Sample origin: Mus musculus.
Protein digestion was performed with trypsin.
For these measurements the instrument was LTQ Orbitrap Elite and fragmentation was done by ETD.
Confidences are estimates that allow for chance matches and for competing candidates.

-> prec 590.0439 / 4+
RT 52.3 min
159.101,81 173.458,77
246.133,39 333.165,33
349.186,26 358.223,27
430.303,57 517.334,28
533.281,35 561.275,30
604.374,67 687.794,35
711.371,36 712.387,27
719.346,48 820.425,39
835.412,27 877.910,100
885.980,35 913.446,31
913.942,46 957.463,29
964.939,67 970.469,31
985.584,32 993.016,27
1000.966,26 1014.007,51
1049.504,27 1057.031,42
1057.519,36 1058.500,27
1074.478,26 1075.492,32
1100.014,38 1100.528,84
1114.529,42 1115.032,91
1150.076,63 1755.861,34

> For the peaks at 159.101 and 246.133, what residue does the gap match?
The distance between the peaks is 87.032, which fits the residue mass of serine (S), 87.032.

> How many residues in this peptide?
Length: 22 residues.

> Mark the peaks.
349.186 y3, 159.101 z1, 246.133 z2, 333.165 z3, 533.281 z5, 719.346 z7, 1074.478 z10, 877.910 z16^2, 964.939 z18^2, 1114.529 z21^2, 430.303 c4, 517.334 c5, 604.374 c6, 985.584 c9, 711.371 c13^2, 820.425 c15^2, 913.446 c17^2, 1057.031 c20^2, 1100.528 c21^2, 1075.492 z10+H, 913.942 c17^2 M+1, 1115.032 z21^2 M+1

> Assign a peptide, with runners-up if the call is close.
1. ILVSSSRPQSPDHMSDASISSR	0.99

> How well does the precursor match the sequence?
The mass error is +1.0 ppm, as the calculated m/z is 590.0433.

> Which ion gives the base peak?
m/z 877.910, ion z16^2, the last 16 residues (RPQSPDHMSDASISSR), charge 2+.